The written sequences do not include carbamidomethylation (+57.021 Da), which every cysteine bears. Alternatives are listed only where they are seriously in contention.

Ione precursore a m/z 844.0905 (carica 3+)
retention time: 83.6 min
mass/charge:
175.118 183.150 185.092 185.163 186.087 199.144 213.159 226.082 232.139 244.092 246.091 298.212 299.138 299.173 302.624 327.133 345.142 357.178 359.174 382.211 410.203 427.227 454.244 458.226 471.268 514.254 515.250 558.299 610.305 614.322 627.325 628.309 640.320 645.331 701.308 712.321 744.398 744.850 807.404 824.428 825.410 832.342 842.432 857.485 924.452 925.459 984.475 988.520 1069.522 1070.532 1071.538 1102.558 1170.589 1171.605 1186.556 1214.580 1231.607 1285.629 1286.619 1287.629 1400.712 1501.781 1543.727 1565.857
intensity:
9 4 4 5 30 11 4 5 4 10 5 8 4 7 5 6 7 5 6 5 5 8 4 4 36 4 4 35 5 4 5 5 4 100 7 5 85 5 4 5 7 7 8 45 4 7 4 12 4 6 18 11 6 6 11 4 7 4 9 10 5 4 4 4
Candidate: GQLGASNTITQDLENMLVSSPAAGR (99%)
Theoretical neutral mass: 2529.2493 Da; Precursor mass error: +0.1 ppm; Matched intensity: 77%; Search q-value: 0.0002; From protein: Nephrocystin 3-like N-terminal domain-containing protein (ASPBRDRAFT_162737, A0A1L9U5M6); Taxon: Aspergillus brasiliensis; Order not shown by the fragments: G1-Q2, G4-A5, T8-I9, T10-Q11, P21-A23
Interpreted peaks: [(175.118, "y1"), (232.139, "y2"), (471.268, "y5"), (558.299, "y6"), (645.331, "y7"), (744.398, "y8"), (857.485, "y9"), (988.520, "y10"), (1102.558, "y11"), (1231.607, "y12"), (186.087, "b2"), (299.173, "b3"), (427.227, "b5"), (514.254, "b6"), (628.309, "b7"), (842.432, "b9"), (1071.538, "b11"), (1186.556, "b12"), (454.244, "y5-NH3"), (627.325, "y7-H2O"), (1214.580, "y12-NH3"), (410.203, "b5-NH3"), (712.321, "b8-NH3"), (824.428, "b9-H2O"), (825.410, "b9-NH3"), (925.459, "b10-H2O"), (185.092, "int SP"), (185.163, "int LV-CO"), (213.159, "int LV"), (244.092, "int QD"), (246.091, "int NM"), (345.142, "int TQD"), (357.178, "int QDL"), (359.174, "int NML"), (458.226, "int ITQD")]

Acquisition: The sample originates from Aspergillus brasiliensis CBS 101740. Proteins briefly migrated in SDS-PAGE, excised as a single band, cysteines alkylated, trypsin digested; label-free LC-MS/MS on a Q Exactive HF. Sample details: strain: CBS 101740; material: conidia; treatment: pulsed light; dose: 1.24 J/cm2. enzyme=trypsin. Source instrument: Q Exactive HF.